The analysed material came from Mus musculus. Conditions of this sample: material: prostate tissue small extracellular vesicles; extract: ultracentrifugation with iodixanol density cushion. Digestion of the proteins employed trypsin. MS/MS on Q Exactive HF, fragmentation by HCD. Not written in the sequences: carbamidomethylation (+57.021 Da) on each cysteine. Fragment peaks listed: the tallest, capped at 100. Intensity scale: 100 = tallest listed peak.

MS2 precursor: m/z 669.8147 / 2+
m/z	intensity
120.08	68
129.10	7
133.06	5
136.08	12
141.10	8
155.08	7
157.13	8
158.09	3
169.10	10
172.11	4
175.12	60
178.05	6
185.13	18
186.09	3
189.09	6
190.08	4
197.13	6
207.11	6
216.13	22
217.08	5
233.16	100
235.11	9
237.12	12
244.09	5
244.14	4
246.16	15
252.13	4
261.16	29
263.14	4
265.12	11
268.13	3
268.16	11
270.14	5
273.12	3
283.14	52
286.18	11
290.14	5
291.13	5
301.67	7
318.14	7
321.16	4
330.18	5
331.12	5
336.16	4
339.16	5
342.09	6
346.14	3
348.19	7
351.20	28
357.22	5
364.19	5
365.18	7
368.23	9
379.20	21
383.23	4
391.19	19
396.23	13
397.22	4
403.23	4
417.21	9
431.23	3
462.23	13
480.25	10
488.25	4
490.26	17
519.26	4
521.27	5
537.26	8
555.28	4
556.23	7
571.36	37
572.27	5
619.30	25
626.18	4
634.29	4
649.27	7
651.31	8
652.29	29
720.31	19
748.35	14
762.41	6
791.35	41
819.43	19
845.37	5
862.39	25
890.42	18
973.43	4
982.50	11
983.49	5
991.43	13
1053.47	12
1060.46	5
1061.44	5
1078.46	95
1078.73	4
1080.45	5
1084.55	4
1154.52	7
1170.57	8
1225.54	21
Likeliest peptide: IFSENEEVTDR
Certainty: 0.99
Theoretical neutral mass: 1337.6099 Da; Error: +3.7 ppm; Explained intensity: 45%; Protein: Sarcoplasmic/endoplasmic reticulum calcium ATPase 1 (Atp2a1, Q8R429); Organism: Mus musculus; Precursor neutral mass: 1337.615 Da; Specificity: one end was not made by the enzyme; Residues whose order the peaks leave open: none
Fragment annotation: 120.08 (immonium F), 158.09 (y(1)-NH3), 175.12 (y(1)), 207.11 (internal FS-CO), 233.16 (a(2)), 235.11 (internal FS), 244.09 (internal EN), 261.16 (b(2)), 273.12 (y(2)-NH3), 290.14 (y(2)), 330.18 (b(3)-H2O), 331.12 (internal SEN), 348.19 (b(3)), 391.19 (y(3)), 490.26 (y(4)), 619.30 (y(5)), 720.31 (b(6)), 748.35 (y(6)), 845.37 (y(7)-NH3), 862.39 (y(7)), 973.43 (y(8)-H2O), 991.43 (y(8)), 1060.46 (y(9)-H2O), 1061.44 (y(9)-NH3), 1078.46 (y(9)), 1225.54 (y(10))